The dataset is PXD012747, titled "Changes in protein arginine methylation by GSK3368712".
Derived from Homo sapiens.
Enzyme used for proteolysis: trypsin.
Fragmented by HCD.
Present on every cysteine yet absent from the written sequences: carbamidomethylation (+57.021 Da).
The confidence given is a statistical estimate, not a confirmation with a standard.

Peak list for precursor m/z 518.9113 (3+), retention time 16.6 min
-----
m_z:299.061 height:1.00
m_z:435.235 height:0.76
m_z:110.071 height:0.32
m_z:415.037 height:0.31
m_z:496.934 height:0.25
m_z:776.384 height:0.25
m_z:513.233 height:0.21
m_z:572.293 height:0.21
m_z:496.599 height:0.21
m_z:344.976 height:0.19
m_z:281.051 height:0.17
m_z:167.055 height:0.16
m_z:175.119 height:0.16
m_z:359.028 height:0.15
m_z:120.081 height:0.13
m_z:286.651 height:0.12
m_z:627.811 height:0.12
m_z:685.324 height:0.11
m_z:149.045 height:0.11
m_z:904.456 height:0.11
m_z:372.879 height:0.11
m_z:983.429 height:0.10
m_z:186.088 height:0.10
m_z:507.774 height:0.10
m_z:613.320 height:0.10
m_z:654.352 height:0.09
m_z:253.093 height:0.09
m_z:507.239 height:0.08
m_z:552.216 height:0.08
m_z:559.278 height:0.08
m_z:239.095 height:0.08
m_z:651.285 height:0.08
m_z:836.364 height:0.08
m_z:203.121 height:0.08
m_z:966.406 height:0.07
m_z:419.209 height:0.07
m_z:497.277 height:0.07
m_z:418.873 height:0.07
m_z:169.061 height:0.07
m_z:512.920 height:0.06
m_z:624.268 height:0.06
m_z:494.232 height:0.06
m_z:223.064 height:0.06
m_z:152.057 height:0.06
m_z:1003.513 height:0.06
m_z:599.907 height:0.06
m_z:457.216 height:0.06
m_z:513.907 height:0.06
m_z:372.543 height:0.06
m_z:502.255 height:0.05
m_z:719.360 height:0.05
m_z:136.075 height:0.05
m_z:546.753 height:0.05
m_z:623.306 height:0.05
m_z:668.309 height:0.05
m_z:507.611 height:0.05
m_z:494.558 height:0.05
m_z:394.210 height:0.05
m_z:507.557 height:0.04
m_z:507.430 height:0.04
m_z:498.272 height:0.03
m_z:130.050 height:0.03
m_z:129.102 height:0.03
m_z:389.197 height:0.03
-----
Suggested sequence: GQN[+0.9840]HNVQGFHPYR
Posterior probability: 0.98
Other contenders: none found
Modified residues: deamidation on N3
Calculated monoisotopic mass: 1553.7124 Da
Error: -0.2 ppm
Intensity explained: 45%
Bonds covered: 10 of 12
Taxon: Homo sapiens
Neutral mass: 1553.712 Da
Fragment annotation:
Imm-H 110.071
Imm-F 120.081
Imm-Y 136.075
b2-NH3 169.061
y1 175.119
b2 186.088
internal N[+0.9840]H 253.093
y4++ 286.651
y10+++ 418.873
y10+++ M+1 419.209
y3 435.235
y11+++ 457.216
y8++ 502.255
precursor-NH3+++ 513.233
b5 552.216
y9++ 559.278
y4 572.293
y10++ 627.811
b6 651.285
y11++ 685.324
y5 719.360
y6 776.384
b8 836.364
b9-NH3 966.406
b9 983.429
y8 1003.513